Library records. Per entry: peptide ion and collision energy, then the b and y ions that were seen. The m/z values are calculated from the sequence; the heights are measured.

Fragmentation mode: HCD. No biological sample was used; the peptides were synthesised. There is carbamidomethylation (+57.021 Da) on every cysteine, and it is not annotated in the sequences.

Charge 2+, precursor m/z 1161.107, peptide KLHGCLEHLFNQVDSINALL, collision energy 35
132.102	7	y(1)
242.186	14	b(2)
245.186	18	y(2)
379.245	29	b(3)
436.267	9	b(4)
596.297	9	b(5)
618.321	16	b(10)(2+)
675.343	33	b(11)(2+)
709.381	22	b(6)
739.372	100	b(12)(2+)
788.906	57	b(13)(2+)
838.424	33	b(7)
846.420	51	b(14)(2+)
889.936	42	b(15)(2+)
946.478	19	b(16)(2+)
975.483	40	b(8)
1003.499	27	b(17)(2+)
1039.018	32	b(18)(2+)
1088.567	38	b(9)
1235.635	14	b(10)

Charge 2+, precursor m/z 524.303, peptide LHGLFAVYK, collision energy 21
147.113	6	y(1)
251.150	69	b(2)
308.172	4	b(3)
310.176	9	y(2)
409.245	2	y(3)
421.256	4	b(4)
467.761	70	y(8)(2+)
480.282	2	y(4)
568.324	1	b(5)
627.350	5	y(5)
639.361	2	b(6)
738.430	10	b(7)
740.434	5	y(6)
797.456	100	y(7)
901.493	6	b(8)
934.515	2	y(8)

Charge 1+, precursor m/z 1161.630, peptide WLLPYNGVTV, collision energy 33
219.134	17	y(2)
300.171	96	b(2)
413.255	20	b(3)
510.307	6	b(4)
749.383	100	y(7)
844.435	8	b(7)
862.467	22	y(8)

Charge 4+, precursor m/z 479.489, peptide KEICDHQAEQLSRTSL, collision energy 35
110.071	7	immonium H
132.102	18	y(1)
219.134	5	y(2)
258.145	4	b(2)
320.182	2	y(3)
338.703	2	y(6)(2+)
371.229	4	b(3)
392.176	8	b(6)(2+)
456.206	40	b(7)(2+)
476.283	11	y(4)
491.724	37	b(8)(2+)
531.260	1	b(4)
532.591	1	b(13)(3+)
556.245	42	b(9)(2+)
563.315	100	y(5)
566.274	2	b(14)(3+)
595.285	1	b(15)(3+)
620.275	13	b(10)(2+)
646.286	3	b(5)
676.399	27	y(6)
783.345	13	b(6)
804.457	1	y(7)
911.404	2	b(7)
1111.484	2	b(9)

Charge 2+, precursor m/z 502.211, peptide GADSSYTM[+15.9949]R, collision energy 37
129.066	100	b(2)
175.119	22	y(1)
244.093	38	b(3)
293.636	2	y(4)(2+)
322.154	10	y(2)
331.125	5	b(4)
423.202	45	y(3)
586.265	40	y(4)
673.297	44	y(5)
760.329	26	y(6)
875.356	17	y(7)

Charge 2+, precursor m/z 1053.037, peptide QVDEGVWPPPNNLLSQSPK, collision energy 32
147.113	2	y(1)
228.134	5	b(2)
244.166	4	y(2)
331.198	3	y(3)
343.161	5	b(3)
472.204	3	b(4)
529.225	11	b(5)
546.288	5	y(5)
549.301	1	y(10)(2+)
597.828	7	y(11)(2+)
628.294	10	b(6)
646.354	11	y(12)(2+)
659.372	3	y(6)
739.394	3	y(13)(2+)
772.456	2	y(7)
814.373	6	b(7)
886.499	2	y(8)
911.426	3	b(8)
1000.542	2	y(9)
1097.595	12	y(10)
1194.648	26	y(11)
1291.700	100	y(12)
1477.780	15	y(13)

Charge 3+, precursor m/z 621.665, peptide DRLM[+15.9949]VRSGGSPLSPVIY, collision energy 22
182.081	17	y(1)
295.165	18	y(2)
491.286	6	y(4)
538.269	1	b(10)(2+)
578.318	1	y(5)
586.796	1	b(11)(2+)
643.338	6	b(12)(2+)
686.854	31	b(13)(2+)
735.380	1	b(14)(2+)
784.914	100	b(15)(2+)
841.456	34	b(16)(2+)

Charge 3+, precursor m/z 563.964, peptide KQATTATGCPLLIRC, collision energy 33
179.048	17	y(1)
257.161	2	b(2)
281.163	1	y(4)(2+)
301.169	1	b(6)(2+)
328.198	3	b(3)
335.150	10	y(2)
337.705	1	y(5)(2+)
351.693	4	b(7)(2+)
380.203	5	b(8)(2+)
386.231	30	y(6)(2+)
429.246	3	b(4)
448.234	26	y(3)
460.219	1	b(9)(2+)
466.246	3	y(7)(2+)
508.745	1	b(10)(2+)
530.293	7	b(5)
561.318	50	y(4)
601.330	17	b(6)
631.323	1	y(11)(2+)
674.402	25	y(5)
702.378	11	b(7)
756.422	1	b(14)(2+)
759.400	14	b(8)
771.455	100	y(6)
919.430	12	b(9)
931.485	3	y(7)
988.507	4	y(8)
1089.554	1	y(9)
1129.567	1	b(11)

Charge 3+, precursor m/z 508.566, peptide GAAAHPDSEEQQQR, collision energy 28
129.066	46	b(2)
175.119	26	y(1)
303.178	14	y(2)
408.199	8	b(5)
431.236	46	y(3)
483.202	9	b(10)(2+)
558.749	9	y(9)(2+)
559.295	48	y(4)
662.797	20	y(11)(2+)
688.337	12	y(5)
698.316	100	y(12)(2+)
707.311	9	b(8)
836.353	35	b(9)
965.396	30	b(10)
1116.492	27	y(9)

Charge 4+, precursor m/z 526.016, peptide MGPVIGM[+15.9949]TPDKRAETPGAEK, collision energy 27
147.113	7	y(1)
189.069	8	b(2)
286.122	3	b(3)
385.190	3	b(4)
479.751	8	y(9)(2+)
498.274	2	b(5)
516.256	4	y(14)(3+)
535.263	32	y(15)(3+)
543.799	22	y(10)(2+)
572.958	70	y(16)(3+)
605.980	26	y(17)(3+)
638.331	40	y(18)(3+)
649.839	8	y(12)(2+)
650.331	6	b(12)(2+)
657.339	100	y(19)(3+)
700.362	4	y(13)(2+)
731.357	2	y(7)
773.880	4	y(14)(2+)
802.391	25	y(15)(2+)
802.394	25	y(8)
803.379	6	b(8)
858.933	19	y(16)(2+)
908.467	5	y(17)(2+)

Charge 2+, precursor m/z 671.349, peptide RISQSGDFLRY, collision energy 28
182.081	8	y(1)
270.192	4	b(2)
286.661	1	b(5)(2+)
338.182	3	y(2)
357.224	2	b(3)
372.685	2	b(7)(2+)
446.220	2	b(8)(2+)
451.266	3	y(3)
485.283	5	b(4)
502.762	2	b(9)(2+)
536.757	1	y(9)(2+)
580.812	63	b(10)(2+)
598.335	100	y(4)
629.337	3	b(6)
713.362	1	y(5)
744.363	99	b(7)
770.383	2	y(6)
857.415	4	y(7)
891.432	16	b(8)
985.474	2	y(8)
1004.516	13	b(9)
1072.506	7	y(9)
1185.590	9	y(10)

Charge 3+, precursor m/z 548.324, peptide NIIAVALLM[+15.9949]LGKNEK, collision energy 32
147.113	12	y(1)
228.134	55	b(2)
276.155	4	y(2)
341.218	14	b(3)
344.703	1	y(6)(2+)
390.198	10	y(3)
412.255	4	b(4)
418.221	2	y(7)(2+)
474.763	9	y(8)(2+)
518.293	5	y(4)
531.305	13	y(9)(2+)
566.823	32	y(10)(2+)
575.315	20	y(5)
616.358	37	y(11)(2+)
651.876	65	y(12)(2+)
688.399	15	y(6)
708.418	100	y(13)(2+)
764.960	3	y(14)(2+)
835.434	19	y(7)
948.518	21	y(8)
1061.602	12	y(9)
1068.649	5	b(10)
1132.639	13	y(10)
1231.708	3	y(11)
1302.745	1	y(12)

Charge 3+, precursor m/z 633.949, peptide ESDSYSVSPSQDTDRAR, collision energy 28
175.119	1	y(1)
201.632	1	y(3)(2+)
217.082	2	b(2)
246.156	1	y(2)
309.670	1	y(5)(2+)
332.109	1	b(3)
367.183	1	y(6)(2+)
402.257	3	y(3)
419.141	2	b(4)
474.728	1	y(8)(2+)
523.255	16	y(9)(2+)
566.771	46	y(10)(2+)
582.204	1	b(5)
616.305	30	y(11)(2+)
618.332	2	y(5)
659.821	100	y(12)(2+)
733.359	1	y(6)
741.353	31	y(13)(2+)
784.869	17	y(14)(2+)
842.382	16	y(15)(2+)
885.898	4	y(16)(2+)

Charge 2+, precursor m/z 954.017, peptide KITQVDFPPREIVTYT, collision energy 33
120.066	9	y(1)
242.186	18	b(2)
283.129	19	y(2)
471.293	7	b(4)
570.361	12	b(5)
656.356	12	b(11)(2+)
685.388	24	b(6)
712.898	19	b(12)(2+)
762.433	19	b(13)(2+)
812.956	12	b(14)(2+)
832.456	9	b(7)
978.525	13	y(8)
1075.578	100	y(9)
1222.647	81	y(10)
1337.674	30	y(11)
1436.742	18	y(12)